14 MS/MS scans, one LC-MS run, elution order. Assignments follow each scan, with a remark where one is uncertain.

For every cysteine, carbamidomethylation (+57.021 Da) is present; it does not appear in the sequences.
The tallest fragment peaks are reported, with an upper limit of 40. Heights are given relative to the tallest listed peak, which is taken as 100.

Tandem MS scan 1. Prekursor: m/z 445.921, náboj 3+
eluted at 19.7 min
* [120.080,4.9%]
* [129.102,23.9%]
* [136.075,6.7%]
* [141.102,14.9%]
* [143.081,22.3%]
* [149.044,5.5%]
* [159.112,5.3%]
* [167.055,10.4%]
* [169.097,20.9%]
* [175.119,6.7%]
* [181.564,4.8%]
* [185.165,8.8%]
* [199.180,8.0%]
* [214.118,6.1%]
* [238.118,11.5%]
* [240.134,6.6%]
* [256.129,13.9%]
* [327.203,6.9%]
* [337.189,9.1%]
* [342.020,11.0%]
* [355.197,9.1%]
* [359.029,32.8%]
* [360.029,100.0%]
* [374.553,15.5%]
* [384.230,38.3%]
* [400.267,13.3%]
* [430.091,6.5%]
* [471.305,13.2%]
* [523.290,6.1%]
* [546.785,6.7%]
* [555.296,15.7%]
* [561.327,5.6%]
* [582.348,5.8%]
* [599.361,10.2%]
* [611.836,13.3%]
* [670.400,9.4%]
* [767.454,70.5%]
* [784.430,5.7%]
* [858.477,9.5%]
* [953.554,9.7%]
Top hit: ILGGHNKRAEQL (confidence 85%)
Chemical formula: C57H98N20O17 | Matched intensity: 9%
Ions assigned:
m/z 858.477: y7+
m/z 555.296: y10++
m/z 611.836: y11++
m/z 546.785: y10-NH3++
m/z 199.180: a2+

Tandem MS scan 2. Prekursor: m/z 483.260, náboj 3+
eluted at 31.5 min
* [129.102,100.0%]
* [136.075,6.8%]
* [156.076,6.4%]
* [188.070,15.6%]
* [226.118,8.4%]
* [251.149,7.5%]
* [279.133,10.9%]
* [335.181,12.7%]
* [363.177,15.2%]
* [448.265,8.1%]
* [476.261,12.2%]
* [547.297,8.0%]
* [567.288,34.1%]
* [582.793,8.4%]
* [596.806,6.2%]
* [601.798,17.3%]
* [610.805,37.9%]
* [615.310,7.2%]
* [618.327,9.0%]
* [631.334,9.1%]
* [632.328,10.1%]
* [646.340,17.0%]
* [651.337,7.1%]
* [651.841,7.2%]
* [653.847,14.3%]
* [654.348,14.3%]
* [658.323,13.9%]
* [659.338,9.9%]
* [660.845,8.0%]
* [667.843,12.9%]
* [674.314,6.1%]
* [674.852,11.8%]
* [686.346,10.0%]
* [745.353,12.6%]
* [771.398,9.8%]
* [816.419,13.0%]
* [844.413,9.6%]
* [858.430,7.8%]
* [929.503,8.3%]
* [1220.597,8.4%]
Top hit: KVEKM(ox)IDPKACL (confidence 40%)
Ions assigned:
m/z 816.419: y7+
m/z 1220.597: y10+
m/z 610.805: y10++
m/z 601.798: y10-H2O++
m/z 651.337: y11-H2O++
m/z 615.310: b5-NH3+
m/z 651.841: y11-H2O++ iso1

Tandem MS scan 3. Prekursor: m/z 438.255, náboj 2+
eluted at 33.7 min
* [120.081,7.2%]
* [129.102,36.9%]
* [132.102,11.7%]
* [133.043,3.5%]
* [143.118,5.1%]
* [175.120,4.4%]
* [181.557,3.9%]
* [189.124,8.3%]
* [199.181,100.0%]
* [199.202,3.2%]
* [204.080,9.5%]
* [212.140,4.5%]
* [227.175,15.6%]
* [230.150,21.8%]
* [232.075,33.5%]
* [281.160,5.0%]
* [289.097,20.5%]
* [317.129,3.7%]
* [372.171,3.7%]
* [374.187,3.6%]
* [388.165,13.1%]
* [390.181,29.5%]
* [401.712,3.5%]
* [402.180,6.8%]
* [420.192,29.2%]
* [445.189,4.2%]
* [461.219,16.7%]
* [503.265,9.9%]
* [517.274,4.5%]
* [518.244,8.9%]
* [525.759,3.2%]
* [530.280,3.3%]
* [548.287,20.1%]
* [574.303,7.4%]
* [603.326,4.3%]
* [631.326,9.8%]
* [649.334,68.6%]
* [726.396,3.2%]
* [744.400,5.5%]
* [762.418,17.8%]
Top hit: IITKCAGL (confidence 95%)
Chemical formula: C38H70N10O11S | Matched intensity: 77%
Ions assigned:
m/z 132.102: y1+
m/z 189.124: y2+
m/z 420.192: y4+
m/z 548.287: y5+
m/z 649.334: y6+
m/z 762.418: y7+
m/z 227.175: b2+
m/z 402.180: y4-H2O+
m/z 631.326: y6-H2O+
m/z 726.396: b7-H2O+
m/z 199.181: a2+
m/z 204.080: internal-CA-CO
m/z 212.140: internal-TK-H2O
m/z 230.150: internal-TK
m/z 232.075: internal-CA
m/z 289.097: internal-CAG
m/z 372.171: internal-TKC-H2O
m/z 390.181: internal-TKC
m/z 461.219: internal-TKCA
m/z 503.265: internal-ITKC
m/z 133.043: C(cam) immonium

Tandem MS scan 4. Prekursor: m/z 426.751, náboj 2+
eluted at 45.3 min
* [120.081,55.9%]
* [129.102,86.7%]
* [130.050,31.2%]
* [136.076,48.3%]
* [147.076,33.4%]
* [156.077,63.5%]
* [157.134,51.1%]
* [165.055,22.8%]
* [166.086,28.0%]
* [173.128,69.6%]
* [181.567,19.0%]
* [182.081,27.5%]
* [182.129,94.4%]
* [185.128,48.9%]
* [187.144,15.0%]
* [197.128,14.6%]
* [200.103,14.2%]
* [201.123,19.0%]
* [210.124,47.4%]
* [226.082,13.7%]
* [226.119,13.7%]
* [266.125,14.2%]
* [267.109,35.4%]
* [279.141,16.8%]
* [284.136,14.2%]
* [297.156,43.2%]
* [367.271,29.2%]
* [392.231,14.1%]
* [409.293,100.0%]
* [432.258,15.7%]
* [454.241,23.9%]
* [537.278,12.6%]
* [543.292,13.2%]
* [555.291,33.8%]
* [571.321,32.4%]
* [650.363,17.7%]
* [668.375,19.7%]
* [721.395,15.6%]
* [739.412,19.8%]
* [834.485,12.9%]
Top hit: IALTGLQH (confidence 90%)
Chemical formula: C38H65N11O11 | Matched intensity: 28%
Ions assigned:
m/z 156.077: y1+
m/z 284.136: y2+
m/z 454.241: y4+
m/z 555.291: y5+
m/z 668.375: y6+
m/z 739.412: y7+
m/z 185.128: b2+
m/z 266.125: y2-H2O+
m/z 267.109: y2-NH3+
m/z 537.278: y5-H2O+
m/z 650.363: y6-H2O+
m/z 721.395: y7-H2O+
m/z 157.134: a2+

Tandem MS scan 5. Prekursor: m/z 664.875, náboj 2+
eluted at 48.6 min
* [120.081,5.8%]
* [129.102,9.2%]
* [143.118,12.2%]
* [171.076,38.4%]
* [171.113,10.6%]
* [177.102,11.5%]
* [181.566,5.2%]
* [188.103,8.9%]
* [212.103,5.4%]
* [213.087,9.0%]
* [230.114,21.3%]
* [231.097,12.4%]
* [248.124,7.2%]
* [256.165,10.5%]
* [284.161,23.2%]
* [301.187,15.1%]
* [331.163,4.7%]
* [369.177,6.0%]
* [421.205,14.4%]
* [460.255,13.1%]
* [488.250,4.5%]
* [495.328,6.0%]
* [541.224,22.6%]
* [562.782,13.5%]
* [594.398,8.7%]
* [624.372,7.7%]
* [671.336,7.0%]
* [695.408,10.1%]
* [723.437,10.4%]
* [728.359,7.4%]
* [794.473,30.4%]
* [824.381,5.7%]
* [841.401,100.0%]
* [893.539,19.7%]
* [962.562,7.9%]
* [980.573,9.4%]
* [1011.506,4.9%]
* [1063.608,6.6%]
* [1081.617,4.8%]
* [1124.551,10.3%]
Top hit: unassigned

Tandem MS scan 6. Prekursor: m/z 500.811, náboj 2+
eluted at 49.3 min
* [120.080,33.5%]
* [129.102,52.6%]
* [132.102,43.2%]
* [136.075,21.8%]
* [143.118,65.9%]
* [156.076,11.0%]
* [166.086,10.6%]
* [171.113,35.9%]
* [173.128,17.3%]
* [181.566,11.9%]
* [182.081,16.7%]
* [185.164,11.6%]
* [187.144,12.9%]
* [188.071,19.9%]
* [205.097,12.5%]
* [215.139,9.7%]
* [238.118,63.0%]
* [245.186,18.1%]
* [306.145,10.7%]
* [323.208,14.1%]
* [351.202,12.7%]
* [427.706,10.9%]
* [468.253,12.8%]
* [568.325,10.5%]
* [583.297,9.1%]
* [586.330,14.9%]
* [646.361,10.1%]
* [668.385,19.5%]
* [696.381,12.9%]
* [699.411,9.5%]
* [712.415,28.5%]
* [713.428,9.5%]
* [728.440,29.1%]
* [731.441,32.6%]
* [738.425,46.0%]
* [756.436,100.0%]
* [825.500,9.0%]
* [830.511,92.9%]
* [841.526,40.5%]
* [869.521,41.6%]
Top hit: AVVARGTTIL (confidence 90%)
Chemical formula: C44H81N13O13 | Matched intensity: 57%
Ions assigned:
m/z 132.102: y1+
m/z 245.186: y2+
m/z 731.441: y7+
m/z 830.511: y8+
m/z 171.113: b2+
m/z 756.436: b8+
m/z 869.521: b9+
m/z 713.428: y7-H2O+
m/z 323.208: b4-H2O+
m/z 738.425: b8-H2O+
m/z 143.118: a2+
m/z 728.440: a8+
m/z 841.526: a9+
m/z 187.144: internal-TI-CO
m/z 215.139: internal-TI

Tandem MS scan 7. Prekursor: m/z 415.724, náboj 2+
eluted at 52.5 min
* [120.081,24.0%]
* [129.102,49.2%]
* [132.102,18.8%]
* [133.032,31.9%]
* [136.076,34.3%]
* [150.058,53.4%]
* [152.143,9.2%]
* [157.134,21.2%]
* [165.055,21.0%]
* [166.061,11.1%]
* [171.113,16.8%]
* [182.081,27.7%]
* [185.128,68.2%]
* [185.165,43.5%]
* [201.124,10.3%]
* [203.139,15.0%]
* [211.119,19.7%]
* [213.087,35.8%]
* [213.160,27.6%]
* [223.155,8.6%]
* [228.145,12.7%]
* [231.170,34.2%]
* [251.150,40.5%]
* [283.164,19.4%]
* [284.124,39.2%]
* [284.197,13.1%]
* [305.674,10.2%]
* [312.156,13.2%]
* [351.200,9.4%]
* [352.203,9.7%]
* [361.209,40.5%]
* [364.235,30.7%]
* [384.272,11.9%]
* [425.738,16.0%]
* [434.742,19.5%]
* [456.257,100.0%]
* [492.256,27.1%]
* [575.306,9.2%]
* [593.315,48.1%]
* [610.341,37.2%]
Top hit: no peptide assigned

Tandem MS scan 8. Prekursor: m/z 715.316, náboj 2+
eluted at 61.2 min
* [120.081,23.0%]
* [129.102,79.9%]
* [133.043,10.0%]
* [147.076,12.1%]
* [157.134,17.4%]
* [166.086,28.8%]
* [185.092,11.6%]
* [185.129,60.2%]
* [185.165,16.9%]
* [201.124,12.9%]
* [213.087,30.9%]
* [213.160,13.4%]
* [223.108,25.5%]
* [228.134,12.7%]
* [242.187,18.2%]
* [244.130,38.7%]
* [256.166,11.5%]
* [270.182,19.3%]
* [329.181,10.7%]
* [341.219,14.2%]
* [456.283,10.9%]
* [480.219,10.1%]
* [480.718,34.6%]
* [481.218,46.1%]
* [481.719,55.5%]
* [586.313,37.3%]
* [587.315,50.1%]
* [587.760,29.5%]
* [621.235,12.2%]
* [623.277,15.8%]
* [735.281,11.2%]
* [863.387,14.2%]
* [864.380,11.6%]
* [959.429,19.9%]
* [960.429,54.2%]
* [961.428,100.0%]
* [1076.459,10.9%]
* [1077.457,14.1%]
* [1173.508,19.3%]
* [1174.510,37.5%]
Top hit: LKPTFCDNCAGF (confidence 65%)
Ions assigned:
m/z 166.086: y1+
m/z 223.108: y2+
m/z 242.187: b2+
m/z 959.429: b8-NH3+
m/z 480.219: b8-NH3++
m/z 120.081: F immonium
m/z 133.043: C(cam) immonium

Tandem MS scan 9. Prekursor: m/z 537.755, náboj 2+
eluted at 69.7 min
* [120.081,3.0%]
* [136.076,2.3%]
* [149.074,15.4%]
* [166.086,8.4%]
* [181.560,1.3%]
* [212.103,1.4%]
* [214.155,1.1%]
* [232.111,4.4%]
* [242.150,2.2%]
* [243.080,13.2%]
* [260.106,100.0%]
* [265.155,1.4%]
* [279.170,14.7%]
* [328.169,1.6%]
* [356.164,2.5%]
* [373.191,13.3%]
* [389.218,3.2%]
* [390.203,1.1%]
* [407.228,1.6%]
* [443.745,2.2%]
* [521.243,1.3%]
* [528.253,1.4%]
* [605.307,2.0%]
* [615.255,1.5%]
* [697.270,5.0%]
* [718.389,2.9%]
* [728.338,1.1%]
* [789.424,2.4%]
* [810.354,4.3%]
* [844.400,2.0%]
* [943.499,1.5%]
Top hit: AAGHDGGMIVF (confidence 85%)
Chemical formula: C47H71N13O14S | Matched intensity: 10%
Ions assigned:
m/z 166.086: y1+
m/z 265.155: y2+
m/z 697.270: b8+
m/z 810.354: b9+
m/z 120.081: F immonium

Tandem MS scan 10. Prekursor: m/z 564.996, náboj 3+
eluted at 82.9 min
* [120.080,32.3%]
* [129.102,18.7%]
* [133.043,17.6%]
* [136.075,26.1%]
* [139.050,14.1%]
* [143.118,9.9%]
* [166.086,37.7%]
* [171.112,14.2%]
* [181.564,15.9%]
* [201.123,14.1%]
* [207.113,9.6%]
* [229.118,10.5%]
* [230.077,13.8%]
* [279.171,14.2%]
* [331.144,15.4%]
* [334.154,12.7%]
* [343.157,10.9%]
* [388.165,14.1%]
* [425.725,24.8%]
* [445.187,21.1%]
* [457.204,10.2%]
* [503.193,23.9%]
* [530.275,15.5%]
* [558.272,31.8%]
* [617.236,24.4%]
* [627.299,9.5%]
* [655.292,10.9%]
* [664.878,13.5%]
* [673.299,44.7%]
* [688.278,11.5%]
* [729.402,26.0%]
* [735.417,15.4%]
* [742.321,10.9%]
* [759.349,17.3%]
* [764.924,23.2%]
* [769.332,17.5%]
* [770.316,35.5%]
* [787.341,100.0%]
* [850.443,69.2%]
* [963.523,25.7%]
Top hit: unassigned

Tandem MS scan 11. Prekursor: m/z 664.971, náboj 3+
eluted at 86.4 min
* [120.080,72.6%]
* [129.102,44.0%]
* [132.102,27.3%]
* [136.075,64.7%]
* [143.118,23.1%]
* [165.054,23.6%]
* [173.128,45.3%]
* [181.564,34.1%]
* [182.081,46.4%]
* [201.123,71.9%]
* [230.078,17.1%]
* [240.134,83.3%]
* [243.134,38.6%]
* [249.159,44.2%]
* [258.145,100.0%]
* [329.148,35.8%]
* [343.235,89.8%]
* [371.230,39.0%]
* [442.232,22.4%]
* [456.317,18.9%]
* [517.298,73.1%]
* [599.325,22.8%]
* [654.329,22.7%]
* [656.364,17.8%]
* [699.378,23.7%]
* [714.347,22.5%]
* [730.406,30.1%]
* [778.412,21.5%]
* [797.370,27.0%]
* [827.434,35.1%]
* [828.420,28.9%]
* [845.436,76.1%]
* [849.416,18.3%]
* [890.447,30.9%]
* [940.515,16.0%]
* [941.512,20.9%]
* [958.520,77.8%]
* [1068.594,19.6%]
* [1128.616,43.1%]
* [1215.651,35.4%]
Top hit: YIDIDIHHGDGVEEAFY (confidence 60%)
Ions assigned:
m/z 182.081: y1+
m/z 329.148: y2+
m/z 797.370: b14++
m/z 249.159: a2+
m/z 120.080: F immonium
m/z 136.075: Y immonium
Apparently also in the isolation window: LSGLLDNVKQEL, charge 2, m/z 664.87; its peaks: y1+ 132.102, b2+ 201.123, b3+ 258.145, b4+ 371.230, y4+ 517.298, y6+ 730.406, y7+ 845.436, y8+ 958.520, y11+ 1215.651

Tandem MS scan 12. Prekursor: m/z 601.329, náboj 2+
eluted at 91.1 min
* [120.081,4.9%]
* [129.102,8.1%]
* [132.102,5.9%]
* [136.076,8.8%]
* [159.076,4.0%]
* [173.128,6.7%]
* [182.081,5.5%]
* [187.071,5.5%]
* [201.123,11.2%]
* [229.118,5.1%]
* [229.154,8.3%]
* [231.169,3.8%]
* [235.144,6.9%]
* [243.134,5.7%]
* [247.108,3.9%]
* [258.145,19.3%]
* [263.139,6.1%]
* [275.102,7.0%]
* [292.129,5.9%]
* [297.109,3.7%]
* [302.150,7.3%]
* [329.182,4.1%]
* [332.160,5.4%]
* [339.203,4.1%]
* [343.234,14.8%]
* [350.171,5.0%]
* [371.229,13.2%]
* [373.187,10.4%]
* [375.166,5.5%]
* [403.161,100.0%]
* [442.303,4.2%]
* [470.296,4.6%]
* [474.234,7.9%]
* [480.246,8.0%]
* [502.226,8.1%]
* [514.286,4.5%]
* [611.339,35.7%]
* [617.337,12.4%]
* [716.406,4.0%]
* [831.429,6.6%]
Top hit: YVSIQPPVGEL (confidence 90%)
Chemical formula: C56H88N12O17 | Matched intensity: 25%
Ions assigned:
m/z 132.102: y1+
m/z 514.286: y5+
m/z 611.339: y6+
m/z 263.139: b2+
m/z 350.171: b3+
m/z 243.134: y2-H2O+
m/z 332.160: b3-H2O+
m/z 235.144: a2+
m/z 329.182: internal-SIQ
m/z 339.203: internal-IQP
m/z 480.246: internal-PPVGE
m/z 136.076: Y immonium

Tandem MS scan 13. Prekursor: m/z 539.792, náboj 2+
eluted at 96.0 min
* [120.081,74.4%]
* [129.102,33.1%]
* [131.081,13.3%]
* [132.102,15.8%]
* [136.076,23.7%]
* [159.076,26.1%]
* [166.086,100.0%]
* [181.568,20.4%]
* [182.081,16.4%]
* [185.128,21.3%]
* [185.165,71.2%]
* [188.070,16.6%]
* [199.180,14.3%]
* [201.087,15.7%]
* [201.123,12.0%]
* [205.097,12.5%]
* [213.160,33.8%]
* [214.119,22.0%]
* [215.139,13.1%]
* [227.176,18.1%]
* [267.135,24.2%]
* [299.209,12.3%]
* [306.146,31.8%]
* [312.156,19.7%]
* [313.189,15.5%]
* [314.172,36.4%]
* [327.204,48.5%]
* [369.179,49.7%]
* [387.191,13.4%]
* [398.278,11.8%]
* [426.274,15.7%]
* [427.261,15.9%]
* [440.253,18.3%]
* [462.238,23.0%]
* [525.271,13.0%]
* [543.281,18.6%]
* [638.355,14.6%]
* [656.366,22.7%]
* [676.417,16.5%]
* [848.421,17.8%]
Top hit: VLGDTLGVGTF (confidence 90%)
Chemical formula: C49H79N11O16 | Matched intensity: 53%
Ions assigned:
m/z 166.086: y1+
m/z 267.135: y2+
m/z 213.160: b2+
m/z 656.366: b7+
m/z 306.146: y3-H2O+
m/z 462.238: y5-H2O+
m/z 848.421: y9-H2O+
m/z 638.355: b7-H2O+
m/z 185.165: a2+
m/z 131.081: internal-GT-CO
m/z 159.076: internal-GT
m/z 214.119: internal-GVG
m/z 215.139: internal-TL
m/z 327.204: internal-LGVG
m/z 120.081: F immonium

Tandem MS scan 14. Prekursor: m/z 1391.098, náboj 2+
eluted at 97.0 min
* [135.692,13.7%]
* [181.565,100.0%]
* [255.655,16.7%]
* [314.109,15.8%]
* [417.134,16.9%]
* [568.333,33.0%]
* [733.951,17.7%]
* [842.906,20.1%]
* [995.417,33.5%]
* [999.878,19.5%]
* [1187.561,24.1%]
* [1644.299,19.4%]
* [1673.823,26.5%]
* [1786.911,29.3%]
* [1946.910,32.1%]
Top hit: unidentified

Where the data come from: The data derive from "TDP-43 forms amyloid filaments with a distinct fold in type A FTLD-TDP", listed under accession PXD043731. Sample source (organism): Homo sapiens. Enzymatic digestion was performed using chymotrypsin. MS2 spectra: HCD, acquired on Orbitrap Eclipse.